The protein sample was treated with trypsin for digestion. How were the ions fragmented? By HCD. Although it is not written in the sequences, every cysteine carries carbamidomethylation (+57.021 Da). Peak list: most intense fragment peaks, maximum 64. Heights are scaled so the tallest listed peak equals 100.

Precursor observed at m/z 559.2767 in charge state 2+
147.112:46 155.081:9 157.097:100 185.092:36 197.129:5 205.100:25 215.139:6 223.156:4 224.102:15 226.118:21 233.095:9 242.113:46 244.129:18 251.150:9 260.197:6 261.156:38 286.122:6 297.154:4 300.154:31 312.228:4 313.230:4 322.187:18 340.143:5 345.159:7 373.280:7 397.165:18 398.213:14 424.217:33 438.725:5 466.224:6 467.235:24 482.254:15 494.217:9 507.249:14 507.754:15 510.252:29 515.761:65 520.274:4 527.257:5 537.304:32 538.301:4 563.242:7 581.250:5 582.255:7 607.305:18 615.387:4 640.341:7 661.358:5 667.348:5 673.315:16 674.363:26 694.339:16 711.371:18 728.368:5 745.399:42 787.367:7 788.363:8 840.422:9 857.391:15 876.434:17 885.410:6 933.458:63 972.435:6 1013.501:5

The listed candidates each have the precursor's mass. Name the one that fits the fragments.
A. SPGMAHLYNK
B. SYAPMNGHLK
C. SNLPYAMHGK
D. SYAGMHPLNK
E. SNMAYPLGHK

Answer: A
How many b and y ions does each candidate match? 16 for A, 3 for B, 2 for C, 4 for D and 2 for E.

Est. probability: 0.99
Fragment assignments:
| m/z | ion |
|---|---|
| 147.11 | y1 |
| 155.08 | int. PG |
| 157.10 | a2 |
| 185.09 | b2 |
| 223.16 | int. HL-CO |
| 224.10 | b3-H2O |
| 242.11 | b3 |
| 244.13 | y2-NH3 |
| 251.15 | int. HL |
| 261.16 | y2 |
| 286.12 | int. PGM |
| 322.19 | int. AHL |
| 340.14 | int. MAH |
| 397.17 | int. GMAH |
| 424.22 | y3 |
| 438.73 | y7²⁺ |
| 467.24 | y8²⁺ |
| 494.22 | int. PGMAH |
| 507.25 | y9-NH3²⁺ |
| 507.75 | y9-NH3²⁺+i |
| 515.76 | y9²⁺ |
| 520.27 | y4-NH3 |
| 537.30 | y4 |
| 563.24 | b6-H2O |
| 581.25 | b6 |
| 607.31 | int. PGMAHL |
| 674.36 | y5 |
| 694.34 | b7 |
| 728.37 | y6-NH3 |
| 745.40 | y6 |
| 857.39 | b8 |
| 876.43 | y7 |
| 933.46 | y8 |
| 1013.50 | y9-NH3 |